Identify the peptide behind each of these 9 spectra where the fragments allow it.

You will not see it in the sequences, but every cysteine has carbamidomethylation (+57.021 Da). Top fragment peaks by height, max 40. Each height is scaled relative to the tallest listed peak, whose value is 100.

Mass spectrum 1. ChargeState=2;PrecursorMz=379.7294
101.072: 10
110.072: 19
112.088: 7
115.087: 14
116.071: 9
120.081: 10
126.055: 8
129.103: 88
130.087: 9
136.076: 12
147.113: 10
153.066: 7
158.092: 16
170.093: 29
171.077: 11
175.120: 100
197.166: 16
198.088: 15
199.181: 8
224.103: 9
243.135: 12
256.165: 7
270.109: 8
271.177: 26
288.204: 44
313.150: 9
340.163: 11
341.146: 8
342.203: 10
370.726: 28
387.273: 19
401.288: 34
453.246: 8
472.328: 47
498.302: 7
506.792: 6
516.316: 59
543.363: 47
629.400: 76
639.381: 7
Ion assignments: 175.120 (y1) | 288.204 (y2) | 401.288 (y3) | 472.328 (y4) | 543.363 (y5) | 158.092 (y1-17) | 271.177 (y2-17) | 198.088 (b2-18) | 270.109 (b3-17) | 340.163 (b4-18) | 341.146 (b4-17) | 453.246 (b5-18) | 101.072 (a1) | 370.726 (precursor-18^2) | 256.165 (int AAL) | 112.088 (imm R-17)
Likeliest peptide: QSAALIR [good]
Modifications: none
Chemical formula: C32H59N11O10
Calculated monoisotopic mass: 757.4446 Da
Precursor error: -0.5 ppm
Bond coverage: 5 of 6

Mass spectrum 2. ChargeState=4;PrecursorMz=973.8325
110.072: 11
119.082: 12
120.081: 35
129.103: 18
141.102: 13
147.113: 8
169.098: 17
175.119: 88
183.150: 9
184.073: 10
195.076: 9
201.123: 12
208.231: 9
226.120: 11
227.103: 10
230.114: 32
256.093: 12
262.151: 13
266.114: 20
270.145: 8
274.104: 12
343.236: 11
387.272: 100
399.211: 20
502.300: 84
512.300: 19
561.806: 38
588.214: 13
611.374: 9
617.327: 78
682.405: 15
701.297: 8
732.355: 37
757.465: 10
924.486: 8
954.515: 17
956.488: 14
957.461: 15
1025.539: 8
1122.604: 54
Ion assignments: none
Likeliest peptide: no confident match

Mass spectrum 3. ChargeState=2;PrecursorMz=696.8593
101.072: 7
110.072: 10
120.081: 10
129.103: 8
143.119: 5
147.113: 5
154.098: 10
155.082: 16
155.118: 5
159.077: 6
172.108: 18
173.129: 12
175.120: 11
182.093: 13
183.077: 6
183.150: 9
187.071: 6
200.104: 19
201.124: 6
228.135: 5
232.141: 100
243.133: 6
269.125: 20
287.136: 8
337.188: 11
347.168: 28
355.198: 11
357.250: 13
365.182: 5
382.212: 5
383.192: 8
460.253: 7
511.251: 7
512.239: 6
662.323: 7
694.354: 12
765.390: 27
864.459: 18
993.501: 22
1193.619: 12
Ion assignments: none
Likeliest peptide: unidentified

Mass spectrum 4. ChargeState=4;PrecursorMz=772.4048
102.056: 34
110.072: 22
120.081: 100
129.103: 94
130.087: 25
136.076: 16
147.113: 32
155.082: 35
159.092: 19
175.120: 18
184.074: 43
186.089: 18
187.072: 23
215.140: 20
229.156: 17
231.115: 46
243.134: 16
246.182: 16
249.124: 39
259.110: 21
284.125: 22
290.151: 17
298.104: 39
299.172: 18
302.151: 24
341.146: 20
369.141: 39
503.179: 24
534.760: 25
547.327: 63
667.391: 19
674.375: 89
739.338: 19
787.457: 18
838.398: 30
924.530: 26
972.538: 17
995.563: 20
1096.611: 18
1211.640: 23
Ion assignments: 147.113 (y1) | 246.182 (y2) | 547.327 (y5) | 129.103 (y1-18) | 130.087 (y1-17) | 229.156 (y2-17) | 298.104 (b3-17) | 369.141 (b4-17) | 302.151 (int VMA) | 102.056 (imm E) | 120.081 (imm F)
Likeliest peptide: QADAVLEGELEDKLDRIDVMAEVPGFVK [tentative] / EFEDAAFALKPGEISGIVDTASGLHLIER picked at isotope +1 [speculative]
More than one sequence is compatible with the scan.

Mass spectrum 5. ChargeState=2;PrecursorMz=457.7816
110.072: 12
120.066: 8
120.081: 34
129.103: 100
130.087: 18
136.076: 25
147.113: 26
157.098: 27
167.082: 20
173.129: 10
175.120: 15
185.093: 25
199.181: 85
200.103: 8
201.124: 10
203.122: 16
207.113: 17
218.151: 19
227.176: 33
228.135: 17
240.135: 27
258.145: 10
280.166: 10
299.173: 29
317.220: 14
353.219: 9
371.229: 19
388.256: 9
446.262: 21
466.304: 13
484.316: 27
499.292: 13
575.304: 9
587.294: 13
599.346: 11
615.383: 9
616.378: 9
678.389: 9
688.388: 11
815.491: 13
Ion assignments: 147.113 (y1) | 218.151 (y2) | 446.262 (y4) | 575.304 (y5) | 688.388 (y6) | 227.176 (b2) | 129.103 (y1-18) | 130.087 (y1-17) | 201.124 (y2-17) | 199.181 (a2)
Likeliest peptide: LILEDLAK [good]
Modifications: none
Chemical formula: C42H75N9O13
Calculated monoisotopic mass: 913.5484 Da
Precursor error: +0.2 ppm
Bond coverage: 5 of 7

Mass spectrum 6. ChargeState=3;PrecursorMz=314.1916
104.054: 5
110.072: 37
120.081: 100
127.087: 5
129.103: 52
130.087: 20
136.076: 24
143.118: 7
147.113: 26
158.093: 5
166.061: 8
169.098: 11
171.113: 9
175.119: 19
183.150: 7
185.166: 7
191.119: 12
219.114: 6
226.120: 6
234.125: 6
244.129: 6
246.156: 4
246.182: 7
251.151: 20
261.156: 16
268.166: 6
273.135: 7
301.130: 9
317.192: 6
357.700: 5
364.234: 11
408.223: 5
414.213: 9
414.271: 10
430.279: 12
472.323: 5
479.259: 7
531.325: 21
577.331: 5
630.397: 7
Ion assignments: 147.113 (y1) | 246.182 (y2) | 414.271 (y4) | 577.331 (y5) | 357.700 (y6^2) | 364.234 (b3) | 129.103 (y1-18) | 130.087 (y1-17) | 268.166 (int PAV) | 414.213 (int LHY) | 110.072 (imm H) | 136.076 (imm Y)
Likeliest peptide: LLHYPAVK [good]
Modifications: none
Chemical formula: C46H73N11O10
Calculated monoisotopic mass: 939.5542 Da
Precursor error: -1.3 ppm
Bond coverage: 5 of 7

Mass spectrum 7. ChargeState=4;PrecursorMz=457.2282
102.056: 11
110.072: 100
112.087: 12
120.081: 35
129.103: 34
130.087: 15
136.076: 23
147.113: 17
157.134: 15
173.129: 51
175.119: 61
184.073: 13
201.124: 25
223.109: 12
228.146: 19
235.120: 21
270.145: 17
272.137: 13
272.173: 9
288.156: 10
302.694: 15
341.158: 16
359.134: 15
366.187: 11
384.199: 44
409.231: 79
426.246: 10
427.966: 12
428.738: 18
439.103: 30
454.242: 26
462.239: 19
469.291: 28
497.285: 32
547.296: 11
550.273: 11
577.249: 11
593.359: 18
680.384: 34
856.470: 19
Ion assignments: none
Likeliest peptide: not identified

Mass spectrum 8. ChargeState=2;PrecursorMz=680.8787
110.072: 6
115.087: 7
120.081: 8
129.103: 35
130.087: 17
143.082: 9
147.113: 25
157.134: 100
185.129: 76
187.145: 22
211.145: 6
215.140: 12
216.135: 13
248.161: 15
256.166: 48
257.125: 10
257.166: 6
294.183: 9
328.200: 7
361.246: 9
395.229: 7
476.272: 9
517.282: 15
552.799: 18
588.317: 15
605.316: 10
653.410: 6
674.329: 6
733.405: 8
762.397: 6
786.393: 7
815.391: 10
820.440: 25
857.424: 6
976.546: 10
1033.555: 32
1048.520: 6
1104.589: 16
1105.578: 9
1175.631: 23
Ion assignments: 147.113 (y1) | 248.161 (y2) | 361.246 (y3) | 476.272 (y4) | 605.316 (y5) | 733.405 (y6) | 820.440 (y7) | 1033.555 (y10) | 517.282 (y10^2) | 1104.589 (y11) | 552.799 (y11^2) | 1175.631 (y12) | 588.317 (y12^2) | 185.129 (b2) | 256.166 (b3) | 129.103 (y1-18) | 130.087 (y1-17) | 157.134 (a2) | 115.087 (int AA-28) | 143.082 (int AA) | 187.145 (int LT-28) | 215.140 (int LT) | 216.135 (int SK) | 257.125 (int AAGG)
Likeliest peptide: AIAAGGVSKEDLTK picked at isotope +1 [good]
Modifications: none
Chemical formula: C58H102N16O21
Calculated monoisotopic mass: 1358.7405 Da
Bond coverage: 10 of 13

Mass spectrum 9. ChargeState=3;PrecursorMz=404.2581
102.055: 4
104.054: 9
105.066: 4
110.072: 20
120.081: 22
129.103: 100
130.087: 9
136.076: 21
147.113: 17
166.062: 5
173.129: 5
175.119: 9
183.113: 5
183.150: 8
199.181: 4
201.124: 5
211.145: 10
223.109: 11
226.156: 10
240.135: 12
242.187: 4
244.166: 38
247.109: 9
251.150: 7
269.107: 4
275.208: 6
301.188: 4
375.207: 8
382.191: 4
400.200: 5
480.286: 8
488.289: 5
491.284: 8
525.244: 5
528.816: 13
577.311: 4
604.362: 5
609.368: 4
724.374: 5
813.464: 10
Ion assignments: 147.113 (y1) | 244.166 (y2) | 375.207 (y3) | 488.289 (y4) | 242.187 (b2) | 129.103 (y1-18) | 130.087 (y1-17) | 226.156 (y2-18) | 104.054 (imm M)
Likeliest peptide: LKIPATVIMPK [good]
Modifications: none
Chemical formula: C57H103N13O13S
Calculated monoisotopic mass: 1209.7519 Da
Precursor error: +0.5 ppm
Bond coverage: 5 of 10

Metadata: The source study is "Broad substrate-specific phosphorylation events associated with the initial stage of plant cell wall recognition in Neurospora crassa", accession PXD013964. Taxonomy: Neurospora crassa. The study asks how Neurospora crassa changes protein phosphorylation in the first minutes after sensing plant cell wall-related sugars. Sucrose-grown wild-type mycelium was starved briefly, then shifted for 2 min to D-galacturonic acid plus L-rhamnose, D-glucose, D-xylose, cellobiose or glucomannodextrins, or kept for 1 h without carbon, with 4 biological replicates. Global proteome and IMAC-enriched phosphoproteome were measured label-free. The protease used was trypsin. Acquisition was done on Q Exactive.